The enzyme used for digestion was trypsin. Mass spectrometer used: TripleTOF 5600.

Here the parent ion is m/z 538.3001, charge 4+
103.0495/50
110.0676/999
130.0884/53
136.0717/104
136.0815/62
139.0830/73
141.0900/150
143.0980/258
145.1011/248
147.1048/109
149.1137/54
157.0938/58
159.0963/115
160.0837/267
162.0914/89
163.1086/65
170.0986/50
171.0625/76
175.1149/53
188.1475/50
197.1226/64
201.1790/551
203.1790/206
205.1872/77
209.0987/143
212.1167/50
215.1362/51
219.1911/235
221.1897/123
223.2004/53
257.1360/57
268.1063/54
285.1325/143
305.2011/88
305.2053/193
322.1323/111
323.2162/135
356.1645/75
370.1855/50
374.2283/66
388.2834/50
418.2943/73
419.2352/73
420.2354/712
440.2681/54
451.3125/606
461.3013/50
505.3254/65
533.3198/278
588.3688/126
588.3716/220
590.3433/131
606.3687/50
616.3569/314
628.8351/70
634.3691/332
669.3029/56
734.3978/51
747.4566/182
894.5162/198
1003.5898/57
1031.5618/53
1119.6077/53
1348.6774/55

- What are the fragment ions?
  y1	451.3125
y2	588.3716
y7	1119.6077
y8^2+	628.8351
b1	420.2354
b2	533.3198
b3	634.3691
b4	747.4566
b5	894.5162
b6	1031.5618
b9	1348.6774
b3-18	616.3569
a2	505.3254
a3	606.3687
imm. H	110.0676

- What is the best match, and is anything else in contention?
  1. (itraq8)-DITLFHAMDTLHK(itraq8) - secure, 99%

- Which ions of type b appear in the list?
  b1, b2, b3, b4, b5, b6 and b9.

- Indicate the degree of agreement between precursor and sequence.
  That is an error of -4.7 ppm, since the calculated m/z is 538.3027.

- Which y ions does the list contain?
  y1, y2, y7 and y8.